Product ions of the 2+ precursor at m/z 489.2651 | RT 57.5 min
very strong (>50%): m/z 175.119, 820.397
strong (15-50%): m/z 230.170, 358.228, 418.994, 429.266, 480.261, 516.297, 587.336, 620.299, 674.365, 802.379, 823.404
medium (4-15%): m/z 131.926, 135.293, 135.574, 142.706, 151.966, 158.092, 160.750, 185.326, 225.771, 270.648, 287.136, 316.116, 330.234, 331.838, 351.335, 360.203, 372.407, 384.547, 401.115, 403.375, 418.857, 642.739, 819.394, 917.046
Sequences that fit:
* (tmt)-QASASER, probability 98%
Molecular formula: C36[13C]4H69N12[15N]O15; Bonds covered: 6 of 6; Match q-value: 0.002; Protein: Ladinin-1 (LAD1, O00515); Species: Homo sapiens; Neutral mass: 976.516 Da
Fragment annotation: 175.119 (y1), 230.170 (cleaved tag), 620.299 (y6), 587.336 (b4), 516.297 (b3), 358.228 (b1), 674.365 (b5), 429.266 (b2), 480.261 (prec-H2O++), 330.234 (a1), 158.092 (y1-NH3), 287.136 (y2-NH3)

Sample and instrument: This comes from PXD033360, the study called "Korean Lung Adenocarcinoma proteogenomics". Origin (species): Homo sapiens. Peptides were produced with trypsin as the protease. Note that the data were acquired on Q Exactive with HCD fragmentation.